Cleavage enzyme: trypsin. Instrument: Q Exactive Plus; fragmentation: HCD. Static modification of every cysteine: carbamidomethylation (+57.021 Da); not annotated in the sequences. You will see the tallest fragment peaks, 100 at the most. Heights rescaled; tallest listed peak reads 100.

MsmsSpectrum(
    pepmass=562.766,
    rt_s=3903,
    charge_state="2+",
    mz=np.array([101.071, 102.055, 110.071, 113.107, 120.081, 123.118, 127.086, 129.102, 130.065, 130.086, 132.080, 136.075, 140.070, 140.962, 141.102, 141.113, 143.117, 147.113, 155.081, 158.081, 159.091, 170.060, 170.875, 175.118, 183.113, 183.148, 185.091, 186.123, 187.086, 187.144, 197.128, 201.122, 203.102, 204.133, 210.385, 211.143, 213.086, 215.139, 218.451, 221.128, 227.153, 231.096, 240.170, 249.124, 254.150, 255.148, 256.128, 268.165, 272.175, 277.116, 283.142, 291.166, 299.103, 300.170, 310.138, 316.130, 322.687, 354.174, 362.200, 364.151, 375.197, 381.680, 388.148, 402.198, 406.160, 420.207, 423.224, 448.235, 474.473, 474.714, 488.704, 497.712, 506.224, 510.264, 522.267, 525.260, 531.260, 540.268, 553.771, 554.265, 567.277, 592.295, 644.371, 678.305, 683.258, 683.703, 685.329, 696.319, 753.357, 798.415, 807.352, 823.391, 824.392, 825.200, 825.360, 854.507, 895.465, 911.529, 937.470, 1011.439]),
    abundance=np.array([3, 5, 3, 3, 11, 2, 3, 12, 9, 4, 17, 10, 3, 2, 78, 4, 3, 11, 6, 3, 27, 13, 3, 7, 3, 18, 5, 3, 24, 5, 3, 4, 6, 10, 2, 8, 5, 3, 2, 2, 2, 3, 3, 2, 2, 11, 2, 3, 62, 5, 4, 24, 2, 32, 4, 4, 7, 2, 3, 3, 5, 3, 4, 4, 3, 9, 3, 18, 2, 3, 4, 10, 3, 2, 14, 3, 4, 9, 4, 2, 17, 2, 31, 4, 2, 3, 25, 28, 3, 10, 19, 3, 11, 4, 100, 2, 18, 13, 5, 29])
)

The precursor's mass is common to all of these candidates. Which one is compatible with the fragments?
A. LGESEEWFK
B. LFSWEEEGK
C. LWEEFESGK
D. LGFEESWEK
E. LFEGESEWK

Option C: LWEEFESGK. b and y ions matched in the spectrum: 3 for A, 4 for B, 10 for C, 5 for D and 4 for E.

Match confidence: confident, 99%
Annotated peaks: y1 = 147.113, y2 = 204.133, y3 = 291.166, y4 = 420.207, y5 = 567.277, y6 = 696.319, y7 = 825.360, y8 = 1011.439, y8++ = 506.224, b2 = 300.170, y1-H2O = 129.102, y1-NH3 = 130.086, y2-H2O = 186.123, y4-H2O = 402.198, y6-H2O = 678.305, y7-H2O = 807.352, y8-NH3++ = 497.712, a2 = 272.175, EF-CO internal = 249.124, EF internal = 277.116, WE internal = 316.130, FES internal = 364.151, EEF-H2O internal = 388.148, EEF internal = 406.160, E immonium = 102.055, F immonium = 120.081, W immonium = 159.091
Further peaks fit a co-eluting peptide: ETPLYFAER, 2+, precursor 563.28. Ions: y1 = 175.118, b2 = 231.096, y3 = 375.197, y4 = 522.267, y5 = 685.329, y6 = 798.415, y7 = 895.465